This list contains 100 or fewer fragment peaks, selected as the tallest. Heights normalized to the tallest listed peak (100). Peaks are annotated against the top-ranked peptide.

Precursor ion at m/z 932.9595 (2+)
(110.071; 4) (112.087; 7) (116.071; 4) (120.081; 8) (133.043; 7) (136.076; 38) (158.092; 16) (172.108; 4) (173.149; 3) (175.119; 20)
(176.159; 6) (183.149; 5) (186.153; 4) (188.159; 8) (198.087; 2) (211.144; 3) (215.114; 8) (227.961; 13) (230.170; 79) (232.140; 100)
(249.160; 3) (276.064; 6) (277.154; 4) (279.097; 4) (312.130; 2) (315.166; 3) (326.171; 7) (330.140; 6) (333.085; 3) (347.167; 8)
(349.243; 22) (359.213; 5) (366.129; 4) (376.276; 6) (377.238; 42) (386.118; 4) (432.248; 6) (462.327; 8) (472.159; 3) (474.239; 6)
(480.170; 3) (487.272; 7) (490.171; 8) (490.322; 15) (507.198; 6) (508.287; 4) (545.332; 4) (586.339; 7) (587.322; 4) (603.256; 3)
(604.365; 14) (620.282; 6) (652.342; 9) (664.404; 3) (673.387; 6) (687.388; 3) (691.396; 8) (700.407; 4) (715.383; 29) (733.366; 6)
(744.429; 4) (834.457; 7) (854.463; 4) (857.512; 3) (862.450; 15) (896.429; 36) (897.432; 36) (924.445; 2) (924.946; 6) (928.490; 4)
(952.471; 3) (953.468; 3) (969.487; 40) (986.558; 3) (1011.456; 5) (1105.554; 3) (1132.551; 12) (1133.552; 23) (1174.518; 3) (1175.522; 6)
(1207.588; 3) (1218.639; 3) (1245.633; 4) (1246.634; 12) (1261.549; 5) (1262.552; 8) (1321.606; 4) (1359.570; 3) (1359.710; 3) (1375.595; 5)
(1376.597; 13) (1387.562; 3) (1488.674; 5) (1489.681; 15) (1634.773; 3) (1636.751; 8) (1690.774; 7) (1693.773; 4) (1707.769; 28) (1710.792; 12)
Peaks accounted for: 175.119: y1 +R | 232.140: y2 +G | 347.167: y3 +D | 507.198: y4 +C[Carbamidomethyl] | 620.282: y5 +L | 733.366: y6 +L | 896.429: y7 +Y | 1011.456: y8 +D | 1174.518: y9 +Y | 1261.549: y10 +S | 1375.595: y11 +N | 1488.674: y12 +L | 377.238: b1 +[TMT6plex]-F | 490.322: b2 +L | 604.365: b3 +N | 691.396: b4 +S | 854.463: b5 +Y | 969.487: b6 +D | 1132.551: b7 +Y | 1245.633: b8 +L | 158.092: y1-NH3 | 215.114: y2-NH3 | 330.140: y3-NH3 | 490.171: y4-NH3 | 603.256: y5-NH3 | 673.387: b4-H2O | 349.243: a1 | 462.327: a2 | 924.445: prec-NH3++ | 249.160: int(YL-CO) | 276.064: int(C[Carbamidomethyl]D) | 277.154: int(YL) | 279.097: int(YD) | 315.166: int(LNS) | 333.085: int(C[Carbamidomethyl]DG) | 366.129: int(SYD) | 480.170: int(NSYD) | 112.087: immonium R-NH3 | 120.081: immonium F | 133.043: immonium C(cam) | 136.076: immonium Y | 230.170: cleaved tag | 897.432: y7 isotope
Peptide candidates:
1) [TMT6plex]-FLNSYDYLLC[Carbamidomethyl]DGR (near certain)
Modifications: a TMT 6/10/11-plex tag on the N-terminus and carbamidomethylation on C10
Theoretical neutral mass: 1863.9028 Da
Precursor error: +0.9 ppm
Matched intensity: 63%
Backbone bonds with an ion: 12 of 12
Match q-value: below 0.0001
Protein: Ribosomal L1 domain-containing protein CG13096 (CG13096, Q9VLK2)
Observed mass: 1863.904 Da

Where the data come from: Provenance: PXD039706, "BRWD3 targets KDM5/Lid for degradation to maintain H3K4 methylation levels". Sample origin: Drosophila melanogaster. Recorded for this sample: material: embryos; time: 18-24 h after egg laying; extract: anti-HA immunoprecipitation; mixed conditions: BRWD3-HA IP and Oregon-R control IP, 3 replicates each. Peptides were produced with trypsin as the protease. These are HCD spectra acquired on Orbitrap Fusion.